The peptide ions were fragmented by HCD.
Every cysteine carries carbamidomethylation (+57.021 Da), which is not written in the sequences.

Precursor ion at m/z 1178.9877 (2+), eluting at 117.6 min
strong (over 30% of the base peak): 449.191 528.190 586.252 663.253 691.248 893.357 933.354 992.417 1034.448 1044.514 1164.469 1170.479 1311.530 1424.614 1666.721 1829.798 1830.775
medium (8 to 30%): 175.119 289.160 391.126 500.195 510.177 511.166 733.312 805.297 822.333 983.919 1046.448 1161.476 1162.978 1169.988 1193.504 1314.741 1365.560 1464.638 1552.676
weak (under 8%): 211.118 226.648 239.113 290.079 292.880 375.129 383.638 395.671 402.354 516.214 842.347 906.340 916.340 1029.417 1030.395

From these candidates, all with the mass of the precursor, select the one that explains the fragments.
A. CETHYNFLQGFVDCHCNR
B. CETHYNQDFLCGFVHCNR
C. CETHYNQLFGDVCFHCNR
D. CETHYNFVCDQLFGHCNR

Candidate C.

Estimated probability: 0.99
Marked peaks: 175.119 -> y1, 211.118 -> internal-TH-CO, 239.113 -> internal-TH, 289.160 -> y2, 290.079 -> b2, 391.126 -> b3, 449.191 -> y3, 500.195 -> a4, 510.177 -> b4-H2O, 528.190 -> b4, 586.252 -> y4, 663.253 -> a5, 691.248 -> b5, 733.312 -> y5, 805.297 -> b6, 893.357 -> y6, 916.340 -> b7-NH3, 933.354 -> b7, 983.919 -> y15(2+), 992.417 -> y7, 1029.417 -> b8-NH3, 1034.448 -> y16(2+), 1046.448 -> b8, 1164.469 -> y9, 1169.988 -> prec-H2O(2+), 1170.479 -> prec-NH3(2+), 1193.504 -> b9, 1311.530 -> y10, 1365.560 -> b11, 1424.614 -> y11, 1464.638 -> b12, 1552.676 -> y12, 1666.721 -> y13, 1829.798 -> y14